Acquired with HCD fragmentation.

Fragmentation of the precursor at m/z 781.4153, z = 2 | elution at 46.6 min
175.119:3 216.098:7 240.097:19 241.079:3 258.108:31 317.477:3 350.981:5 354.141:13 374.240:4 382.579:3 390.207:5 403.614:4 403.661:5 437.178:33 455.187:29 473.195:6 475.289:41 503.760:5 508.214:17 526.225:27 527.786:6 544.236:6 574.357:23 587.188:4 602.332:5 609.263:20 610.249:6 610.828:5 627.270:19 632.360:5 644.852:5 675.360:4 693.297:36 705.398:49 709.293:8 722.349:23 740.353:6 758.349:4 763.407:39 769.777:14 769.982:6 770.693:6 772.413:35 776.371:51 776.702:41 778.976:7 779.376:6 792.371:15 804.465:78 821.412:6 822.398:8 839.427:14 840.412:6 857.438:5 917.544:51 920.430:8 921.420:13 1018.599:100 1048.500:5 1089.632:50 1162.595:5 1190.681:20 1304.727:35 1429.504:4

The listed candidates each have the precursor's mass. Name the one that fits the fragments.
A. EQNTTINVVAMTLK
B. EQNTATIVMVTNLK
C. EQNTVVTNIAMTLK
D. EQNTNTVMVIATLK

Chosen: B (EQNTATIVMVTNLK).

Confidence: 0.99
Explained peaks:
- 216.098: int. NT
- 240.097: b(2)-H2O
- 241.079: b(2)-NH3
- 258.108: b(2)
- 354.141: b(3)-H2O
- 374.240: y(3)
- 455.187: b(4)-H2O
- 473.195: b(4)
- 475.289: y(4)
- 526.225: b(5)-H2O
- 544.236: b(5)
- 574.357: y(5)
- 627.270: b(6)-H2O
- 705.398: y(6)
- 740.353: b(7)-H2O
- 772.413: precursor-H2O 2+
- 804.465: y(7)
- 839.427: b(8)-H2O
- 840.412: b(8)-NH3
- 857.438: b(8)
- 917.544: y(8)
- 1018.599: y(9)
- 1089.632: y(10)
- 1190.681: y(11)
- 1304.727: y(12)